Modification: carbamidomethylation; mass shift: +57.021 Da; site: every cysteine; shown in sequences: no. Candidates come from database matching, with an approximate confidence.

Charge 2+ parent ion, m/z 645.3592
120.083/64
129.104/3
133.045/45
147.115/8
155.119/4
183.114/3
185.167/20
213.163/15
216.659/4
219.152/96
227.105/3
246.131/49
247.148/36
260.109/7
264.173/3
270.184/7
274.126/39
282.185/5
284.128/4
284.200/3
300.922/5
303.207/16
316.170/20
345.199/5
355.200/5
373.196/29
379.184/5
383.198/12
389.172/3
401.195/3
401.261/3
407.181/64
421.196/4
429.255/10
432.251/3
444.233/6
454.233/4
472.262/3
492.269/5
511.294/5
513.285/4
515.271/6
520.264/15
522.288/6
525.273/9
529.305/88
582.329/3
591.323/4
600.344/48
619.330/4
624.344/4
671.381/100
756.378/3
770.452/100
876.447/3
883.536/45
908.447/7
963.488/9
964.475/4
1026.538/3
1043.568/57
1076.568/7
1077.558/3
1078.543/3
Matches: {"FVCLVAAPEGVK": 0.99}
Mods: only the fixed ones
Formula: C59H96N14O16S
Explained intensity: 87%
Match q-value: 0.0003
Protein: Uracil phosphoribosyltransferase (upp, A0A2R7ZYI6)
Residues whose order the peaks leave open: F1-V2, G10-V11
Fragment annotation: 120.083 -> Imm-F | 129.104 -> y1-H2O | 133.045 -> Imm-C(cam) | 147.115 -> y1 | 185.167 -> internal LV-CO | 213.163 -> internal LV | 219.152 -> a2 | 227.105 -> internal PE | 246.131 -> internal CL-CO | 247.148 -> b2 | 260.109 -> internal VC | 274.126 -> internal CL | 284.128 -> internal PEG | 284.200 -> internal LVA | 303.207 -> y3 | 373.196 -> internal VCL | 379.184 -> a3 | 383.198 -> internal PEGV | 389.172 -> b3-H2O | 407.181 -> b3 | 432.251 -> y4 | 444.233 -> internal CLVA | 472.262 -> internal VCLV | 492.269 -> a4 | 511.294 -> y5-H2O | 513.285 -> y10-H2O 2+ | 520.264 -> b4 | 522.288 -> y10 2+ | 529.305 -> y5 | 582.329 -> y6-H2O | 600.344 -> y6 | 619.330 -> b5 | 671.381 -> y7 | 770.452 -> y8 | 883.536 -> y9 | 1026.538 -> y10-NH3 | 1043.568 -> y10

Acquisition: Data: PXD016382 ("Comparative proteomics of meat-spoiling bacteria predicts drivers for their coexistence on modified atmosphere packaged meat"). Sample details: material: bacterial cells; medium: meat simulation medium; time: exponential growth phase. Cleavage enzyme: trypsin. The measurements used Q Exactive HF-X as the mass spectrometer and HCD for fragmentation.